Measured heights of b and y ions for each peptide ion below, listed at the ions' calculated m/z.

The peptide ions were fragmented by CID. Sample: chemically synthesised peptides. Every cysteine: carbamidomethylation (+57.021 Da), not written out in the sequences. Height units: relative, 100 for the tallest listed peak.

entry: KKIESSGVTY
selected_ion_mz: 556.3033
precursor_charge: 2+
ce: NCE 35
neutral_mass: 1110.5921
x: [182.081,257.197,283.129,337.198,370.281,382.197,415.243,439.219,465.766,492.256,499.324,526.251,586.356,613.283,673.388,730.409,742.325,829.478,855.409,930.525,983.504]
i: [17,3,62,1,7,1,6,5,74,1,16,4,6,8,5,4,4,100,4,19,5]
ion: ["y1","b2","y2","b6^2+","b3","y3","b8^2+","y4","b9^2+","y9^2+","b4","y5","b5","y6","b6","b7","y7","b8","y8","b9","y9"]

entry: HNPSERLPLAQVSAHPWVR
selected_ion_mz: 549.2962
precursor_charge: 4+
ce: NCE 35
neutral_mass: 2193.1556
x: [175.085,175.119,241.117,252.109,255.810,274.187,279.163,283.122,347.693,348.858,361.172,372.537,383.211,384.209,417.714,421.903,426.727,436.194,448.246,454.254,460.267,466.241,476.262,477.256,491.949,500.935,522.783,540.291,543.983,557.319,558.301,565.237,575.809,586.997,616.008,622.331,640.999,671.865,674.022,680.878,686.373,694.378,715.381,737.420,750.900,765.415,819.429,834.422,852.448,867.955,951.516,1010.529,1044.558,1079.574,1115.596,1150.612,1263.696,1360.748,1500.792]
i: [3,3,1,44,2,3,16,2,3,1,5,1,3,3,1,1,6,2,1,5,9,3,9,6,4,8,9,28,5,80,22,3,7,1,1,21,4,7,7,24,100,27,10,11,39,10,17,1,15,1,7,1,2,1,1,1,1,1,1]
ion: ["b3^2+","y1","b6^3+","b2","y6^3+","y2","y4^2+","b5^2+","y5^2+","b9^3+","b6^2+","b10^3+","y6^2+","y10^3+","b7^2+","y11^3+","y7^2+","b4","b12^3+","y12^3+","y3","b8^2+","y8^2+","b13^3+","y13^3+","b14^3+","b9^2+","y9^2+","y14^3+","y4","b10^2+","b5","y10^2+","y15^3+","y16^3+","b11^2+","b17^3+","b12^2+","b18^3+","y12^2+","y18^3+","y5","b13^2+","y13^2+","b14^2+","y6","b15^2+","b7","y7","b16^2+","y8","b18^2+","b9","y9","b10","y10","y11","y12","b14"]

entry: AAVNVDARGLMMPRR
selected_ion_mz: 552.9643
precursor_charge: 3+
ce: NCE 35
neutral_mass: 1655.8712
x: [166.114,175.119,242.150,280.160,331.220,345.681,356.193,399.217,402.223,428.273,430.733,455.261,484.270,508.784,544.302,559.313,570.288,601.816,615.310,641.325,651.350,690.354,708.372,741.887,757.906,793.424,797.426,803.438,854.448,860.459,967.532,1087.598,1098.572,1229.613]
i: [1,14,5,4,2,3,8,3,5,23,8,7,5,13,37,4,5,37,4,1,28,12,100,24,60,8,1,2,2,4,5,1,4,2]
ion: ["y2^2+","y1","b3","y4^2+","y2","y5^2+","b4","b8^2+","y6^2+","y3","y7^2+","b5","b10^2+","y8^2+","y9^2+","y4","b6","y10^2+","b12^2+","b7","y11^2+","y5","y12^2+","b14^2+","y13^2+","y14^2+","b8","y6","b9","y7","b10","y9","b11","b12"]

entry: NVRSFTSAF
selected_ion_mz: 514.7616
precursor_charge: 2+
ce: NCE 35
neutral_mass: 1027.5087
x: [166.086,214.119,237.123,324.155,353.188,370.220,408.206,425.203,432.222,457.252,572.271,604.320,659.304,705.368,792.400,815.405,863.437]
i: [36,1,3,2,1,2,2,2,100,1,1,3,2,5,5,5,57]
ion: ["y1","b2","y2","y3","b6^2+","b3","y7^2+","y4","b8^2+","b4","y5","b5","y6","b6","b7","y7","b8"]

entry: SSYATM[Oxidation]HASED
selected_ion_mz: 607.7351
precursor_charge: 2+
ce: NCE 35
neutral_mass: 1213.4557
x: [263.087,338.135,350.119,397.661,409.172,421.157,476.695,510.219,520.703,541.216,558.215,564.219,657.255,705.251,794.314,806.299,865.351,877.336,952.383,1040.399,1081.426]
i: [4,7,6,1,15,3,6,6,57,100,12,11,1,13,3,35,18,27,40,10,4]
ion: ["y2","b3","y3","b7^2+","b4","y4","b9^2+","b5","y9^2+","b10^2+","y5","y10^2+","b6","y6","b7","y7","b8","y8","b9","y9","b10"]

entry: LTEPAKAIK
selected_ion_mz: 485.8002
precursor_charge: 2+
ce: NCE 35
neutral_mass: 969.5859
x: [147.113,215.139,260.197,265.687,314.213,331.234,344.182,356.205,378.734,429.258,441.234,459.329,512.271,530.366,627.419,640.366,711.404,756.461,824.488,857.509]
i: [3,13,2,1,5,4,3,1,7,30,1,3,1,2,100,1,4,48,19,10]
ion: ["y1","b2","y2","y5^2+","y6^2+","y3","b3","b7^2+","y7^2+","y8^2+","b4","y4","b5","y5","y6","b6","b7","y7","b8","y8"]

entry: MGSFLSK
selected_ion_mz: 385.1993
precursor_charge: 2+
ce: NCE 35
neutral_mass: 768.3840
x: [147.113,189.069,234.145,276.101,291.168,347.229,423.170,494.297,536.254,581.329,623.286,638.351]
i: [1,9,4,2,1,2,1,4,2,22,1,100]
ion: ["y1","b2","y2","b3","y5^2+","y3","b4","y4","b5","y5","b6","y6"]

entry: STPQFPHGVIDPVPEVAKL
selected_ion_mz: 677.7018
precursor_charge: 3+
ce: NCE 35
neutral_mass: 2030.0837
x: [260.197,280.176,286.140,328.703,331.234,378.237,398.193,414.198,426.704,426.763,430.302,476.238,484.277,532.780,540.819,559.345,561.267,590.293,590.353,618.864,656.398,658.320,687.393,688.354,735.919,736.880,755.466,795.378,801.402,809.454,850.936,852.400,852.519,873.483,886.454,922.009,950.502,951.468,967.546,972.533,1064.552,1080.630,1179.579,1179.698,1236.720,1375.700,1470.832,1472.753,1617.900]
i: [1,1,1,2,1,1,1,1,2,2,1,1,2,1,1,1,1,3,3,2,11,6,1,1,4,2,1,1,1,6,1,10,10,2,4,100,2,1,4,1,1,1,1,1,1,1,1,1,1]
ion: ["y2","y5^2+","b3","y6^2+","y3","y7^2+","b7^2+","b4","b8^2+","y8^2+","y4","b9^2+","y9^2+","b10^2+","y10^2+","y5","b5","b11^2+","y11^2+","y12^2+","y6","b6","y13^2+","b13^2+","y14^2+","b14^2+","y7","b7","b15^2+","y15^2+","b16^2+","b8","y8","y16^2+","b17^2+","y17^2+","b18^2+","b9","y9","y18^2+","b10","y10","b11","y11","y12","b13","y14","b14","y15"]